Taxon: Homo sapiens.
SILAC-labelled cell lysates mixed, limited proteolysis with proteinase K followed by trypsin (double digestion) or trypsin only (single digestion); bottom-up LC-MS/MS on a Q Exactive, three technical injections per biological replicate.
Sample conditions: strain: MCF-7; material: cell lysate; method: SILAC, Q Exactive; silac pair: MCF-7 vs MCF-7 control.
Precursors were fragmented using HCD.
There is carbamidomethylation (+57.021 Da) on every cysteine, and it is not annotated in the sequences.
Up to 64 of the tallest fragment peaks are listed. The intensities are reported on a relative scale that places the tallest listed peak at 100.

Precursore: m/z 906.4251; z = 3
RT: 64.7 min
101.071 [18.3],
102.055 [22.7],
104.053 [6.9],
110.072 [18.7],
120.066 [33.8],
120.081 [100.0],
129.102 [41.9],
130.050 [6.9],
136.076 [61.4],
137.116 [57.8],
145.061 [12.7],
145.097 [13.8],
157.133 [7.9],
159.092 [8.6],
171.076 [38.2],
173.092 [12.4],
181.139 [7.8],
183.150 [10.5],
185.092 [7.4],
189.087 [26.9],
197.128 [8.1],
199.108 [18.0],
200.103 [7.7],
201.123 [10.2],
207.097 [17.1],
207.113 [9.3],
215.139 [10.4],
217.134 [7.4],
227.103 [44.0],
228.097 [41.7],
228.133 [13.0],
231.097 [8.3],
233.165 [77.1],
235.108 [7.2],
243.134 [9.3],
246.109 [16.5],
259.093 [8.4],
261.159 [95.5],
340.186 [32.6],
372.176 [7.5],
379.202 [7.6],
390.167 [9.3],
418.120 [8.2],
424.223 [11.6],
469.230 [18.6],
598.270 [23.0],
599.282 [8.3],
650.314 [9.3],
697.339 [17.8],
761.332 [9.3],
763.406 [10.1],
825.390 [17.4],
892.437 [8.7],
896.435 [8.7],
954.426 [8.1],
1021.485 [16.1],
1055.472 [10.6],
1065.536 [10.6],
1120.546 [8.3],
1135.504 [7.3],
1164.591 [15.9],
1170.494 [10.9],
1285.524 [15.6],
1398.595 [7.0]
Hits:
1. IFYPEIEEVQALDDTERGSGGFGST | near certain
Chemical formula: C119H177N29O44
Theoretical neutral mass: 2716.2504 Da
Precursor error: +1.1 ppm
Intensity explained: 68%
Neutral mass: 2716.253 Da
Residues whose order the peaks leave open: I1-F2, P4-E5, Q10-A11, R17-G23
Assigned peaks:
101.071 [18.3] <imm Q>,
102.055 [22.7] <y1-H2O>,
104.053 [6.9] <none>,
110.072 [18.7] <none>,
120.066 [33.8] <y1>,
120.081 [100.0] <imm F>,
129.102 [41.9] <none>,
130.050 [6.9] <none>,
136.076 [61.4] <imm Y>,
137.116 [57.8] <none>,
145.061 [12.7] <int GS>,
145.097 [13.8] <none>,
157.133 [7.9] <none>,
159.092 [8.6] <none>,
171.076 [38.2] <none>,
173.092 [12.4] <none>,
181.139 [7.8] <none>,
183.150 [10.5] <none>,
185.092 [7.4] <none>,
189.087 [26.9] <y2-H2O>,
197.128 [8.1] <none>,
199.108 [18.0] <int PE-CO>,
200.103 [7.7] <int QA>,
201.123 [10.2] <none>,
207.097 [17.1] <y2>,
207.113 [9.3] <none>,
215.139 [10.4] <int EI-CO>,
217.134 [7.4] <none>,
227.103 [44.0] <int PE>,
228.097 [41.7] <none>,
228.133 [13.0] <int VQ>,
231.097 [8.3] <int TE>,
233.165 [77.1] <a2>,
235.108 [7.2] <none>,
243.134 [9.3] <int EI>,
246.109 [16.5] <y3-H2O>,
259.093 [8.4] <int EE>,
261.159 [95.5] <b2>,
340.186 [32.6] <int PEI>,
372.176 [7.5] <int EIE>,
379.202 [7.6] <none>,
390.167 [9.3] <int YPE>,
418.120 [8.2] <none>,
424.223 [11.6] <b3>,
469.230 [18.6] <int PEIE>,
598.270 [23.0] <int PEIEE>,
599.282 [8.3] <none>,
650.314 [9.3] <b5>,
697.339 [17.8] <int PEIEEV>,
761.332 [9.3] <none>,
763.406 [10.1] <b6>,
825.390 [17.4] <y9>,
892.437 [8.7] <b7>,
896.435 [8.7] <none>,
954.426 [8.1] <y10>,
1021.485 [16.1] <b8>,
1055.472 [10.6] <y11>,
1065.536 [10.6] <none>,
1120.546 [8.3] <b9>,
1135.504 [7.3] <none>,
1164.591 [15.9] <none>,
1170.494 [10.9] <y12>,
1285.524 [15.6] <y13>,
1398.595 [7.0] <y14>